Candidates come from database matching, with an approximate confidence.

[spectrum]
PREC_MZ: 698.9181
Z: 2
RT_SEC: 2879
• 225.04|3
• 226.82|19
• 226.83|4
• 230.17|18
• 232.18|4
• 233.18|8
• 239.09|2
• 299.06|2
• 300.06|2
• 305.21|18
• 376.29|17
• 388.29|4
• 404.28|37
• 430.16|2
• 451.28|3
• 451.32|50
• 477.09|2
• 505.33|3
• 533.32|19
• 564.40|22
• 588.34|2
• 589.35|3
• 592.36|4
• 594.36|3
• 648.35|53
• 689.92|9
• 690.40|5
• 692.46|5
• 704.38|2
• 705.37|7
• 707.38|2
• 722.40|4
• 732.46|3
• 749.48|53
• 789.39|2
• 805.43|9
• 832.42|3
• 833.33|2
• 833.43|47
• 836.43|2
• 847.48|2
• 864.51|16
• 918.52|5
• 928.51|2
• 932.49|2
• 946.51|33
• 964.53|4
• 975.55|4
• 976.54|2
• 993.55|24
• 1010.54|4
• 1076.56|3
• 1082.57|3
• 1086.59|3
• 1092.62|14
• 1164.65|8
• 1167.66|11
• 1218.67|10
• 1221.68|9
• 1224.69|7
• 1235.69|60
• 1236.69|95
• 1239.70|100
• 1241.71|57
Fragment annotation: 451.32 -> y1, 564.40 -> y2, 692.46 -> y3, 749.48 -> y4, 864.51 -> y5, 993.55 -> y6, 404.28 -> b1, 533.32 -> b2, 648.35 -> b3, 705.37 -> b4, 833.43 -> b5, 946.51 -> b6, 732.46 -> y4-NH3, 847.48 -> y5-NH3, 975.55 -> y6-H2O, 928.51 -> b6-H2O, 376.29 -> a1, 505.33 -> a2, 805.43 -> a5, 918.52 -> a6, 689.92 -> precursor-H2O²⁺, 690.40 -> precursor-NH3²⁺, 430.16 -> EDGQ internal, 305.21 -> cleaved tag
Putative peptide: (tmtpro)-VEDGQIK(tmtpro)
ID confidence: 0.99
Chemical formula: C49[13C]14H107N11[15N]4O19
Precursor mass error: -0.2 ppm
Share of listed intensity explained: 47%
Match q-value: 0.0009
From protein: Lipoate-protein ligase A (lplA, P60809)
Protein positions: 271-277
Residues the ladder does not order: none

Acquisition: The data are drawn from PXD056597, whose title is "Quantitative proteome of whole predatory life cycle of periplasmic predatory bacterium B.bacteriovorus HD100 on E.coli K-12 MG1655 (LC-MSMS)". The sample was obtained from Bdellovibrio bacteriovorus HD100. The enzyme used for digestion was trypsin. Spectra were acquired on Orbitrap Fusion Lumos.